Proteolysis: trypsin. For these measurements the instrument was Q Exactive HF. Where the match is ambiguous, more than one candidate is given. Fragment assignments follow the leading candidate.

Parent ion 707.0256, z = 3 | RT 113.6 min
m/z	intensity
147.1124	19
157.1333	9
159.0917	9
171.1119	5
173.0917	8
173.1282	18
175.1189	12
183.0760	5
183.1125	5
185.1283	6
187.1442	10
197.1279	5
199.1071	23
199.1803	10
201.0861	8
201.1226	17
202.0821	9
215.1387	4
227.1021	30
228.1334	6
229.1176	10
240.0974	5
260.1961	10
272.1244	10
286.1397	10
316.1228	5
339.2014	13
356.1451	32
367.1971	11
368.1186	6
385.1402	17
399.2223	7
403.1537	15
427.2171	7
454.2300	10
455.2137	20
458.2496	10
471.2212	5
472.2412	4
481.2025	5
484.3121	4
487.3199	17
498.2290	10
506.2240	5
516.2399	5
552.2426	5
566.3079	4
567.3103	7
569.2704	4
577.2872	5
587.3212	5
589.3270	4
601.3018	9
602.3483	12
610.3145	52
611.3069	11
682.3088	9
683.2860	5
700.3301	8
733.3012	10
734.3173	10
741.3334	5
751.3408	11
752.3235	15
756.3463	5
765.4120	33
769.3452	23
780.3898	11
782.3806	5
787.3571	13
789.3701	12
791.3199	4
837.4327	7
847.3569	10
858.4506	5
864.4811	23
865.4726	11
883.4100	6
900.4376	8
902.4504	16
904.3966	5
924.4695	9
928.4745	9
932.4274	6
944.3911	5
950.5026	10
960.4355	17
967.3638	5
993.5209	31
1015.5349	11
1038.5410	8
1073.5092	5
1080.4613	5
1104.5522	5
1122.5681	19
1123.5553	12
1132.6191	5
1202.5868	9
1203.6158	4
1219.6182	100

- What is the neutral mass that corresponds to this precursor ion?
  2118.055 Da. Working: subtract the proton mass 1.00728 from the m/z, then multiply by 3.

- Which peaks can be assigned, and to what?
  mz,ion
147.11,y(1)
260.20,y(2)
187.14,y(3)^2+
487.32,y(4)
602.35,y(5)
765.41,y(6)
864.48,y(7)
993.52,y(8)
1122.57,y(9)
1219.62,y(10)
610.31,y(10)^2+
924.47,y(16)^2+
201.09,b(2)
272.12,b(3)
472.24,b(5)
700.33,b(7)
787.36,b(8)
900.44,b(9)
1104.55,y(9)-H2O
1202.59,y(10)-NH3
601.30,y(10)-H2O^2+
183.08,b(2)-H2O
367.20,b(4)-H2O
454.23,b(5)-H2O
682.31,b(7)-H2O
769.35,b(8)-H2O
883.41,b(9)-NH3
173.09,a(2)
157.13,internal-AL-CO
173.13,internal-LS-CO
183.11,internal-LS-H2O
185.13,internal-AL
199.11,internal-PE-CO
201.12,internal-LS
202.08,internal-SN
227.10,internal-PE
228.13,internal-NL
229.12,internal-EV
316.12,internal-SNN
356.15,internal-PEE
403.15,internal-SNNS
427.22,internal-SIPE
455.21,internal-PEEV
506.22,internal-YDNL
733.30,internal-PEEVYD

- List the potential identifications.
  EAALSNNSIPEEVYDNLIK [near certain, 99%]

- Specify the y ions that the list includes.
  y1, y2, y3, y4, y5, y6, y7, y8, y9, y10 and y16.

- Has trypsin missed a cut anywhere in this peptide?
  No, none.

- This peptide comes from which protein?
  Oligopeptidase F (BATR1942_03410, A0ABM5LV82), residues 323 to 341.

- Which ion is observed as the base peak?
  m/z 1219.6182 is identified as y(10), representing the last 10 residues (PEEVYDNLIK), charge 1+.